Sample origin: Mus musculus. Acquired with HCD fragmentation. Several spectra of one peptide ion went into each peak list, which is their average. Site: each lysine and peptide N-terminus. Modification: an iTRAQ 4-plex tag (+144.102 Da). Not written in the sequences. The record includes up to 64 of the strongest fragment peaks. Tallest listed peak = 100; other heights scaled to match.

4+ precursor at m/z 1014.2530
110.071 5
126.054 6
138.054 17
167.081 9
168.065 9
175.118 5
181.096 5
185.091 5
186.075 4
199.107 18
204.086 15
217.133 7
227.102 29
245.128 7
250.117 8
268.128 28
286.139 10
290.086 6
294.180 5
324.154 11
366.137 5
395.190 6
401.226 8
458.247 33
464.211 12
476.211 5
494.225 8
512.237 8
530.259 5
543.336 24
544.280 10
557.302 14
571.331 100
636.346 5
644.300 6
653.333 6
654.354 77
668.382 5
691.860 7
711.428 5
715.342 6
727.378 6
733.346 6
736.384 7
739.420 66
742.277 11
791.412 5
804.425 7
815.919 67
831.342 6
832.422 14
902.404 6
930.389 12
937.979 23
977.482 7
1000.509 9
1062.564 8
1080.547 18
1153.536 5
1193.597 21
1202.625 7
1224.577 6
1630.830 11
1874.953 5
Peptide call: AGQGIPAPPEAS[Phospho]PTAVPEPSTPFPPVLASGMSHPPPTSR 0.85
Mods: phosphorylation on S12
Cleavages seen: 16 of 38
Protein's organism: Mus musculus
Order not fixed by the main ion series: A1-Q3, P8-E10, A11-V16, P17-E18, P19-T21, P22-F23, P24-L27, S29-S32, P35-S38
Annotated peaks: 110.071: H immonium | 167.081: int. PS-H2O | 175.118: y1 | 181.096: int. PT-H2O | 185.091: int. PS | 199.107: int. PT | 217.133: int. PF-CO | 227.102: int. PE | 245.128: int. PF | 268.128: int. PST-H2O | 286.139: int. PST | 294.180: int. PPV | 324.154: int. PPE | 395.190: int. APPE | 401.226: b3 | 458.247: b4 | 512.237: int. PEPST | 530.259: int. PSTPF | 543.336: a5 | 544.280: y16+++ | 557.302: y5 | 571.331: b5 | 636.346: y6-H2O | 654.354: y6 | 668.382: b6 | 711.428: a7 | 739.420: b7 | 791.412: y7 | 815.919: y16++ | 937.979: y18++ | 1062.564: b10 | 1080.547: y21++ | 1153.536: y11 | 1193.597: y23++ | 1202.625: b12-H3PO4 | 1224.577: y12 | 1630.830: y16 | 1874.953: y18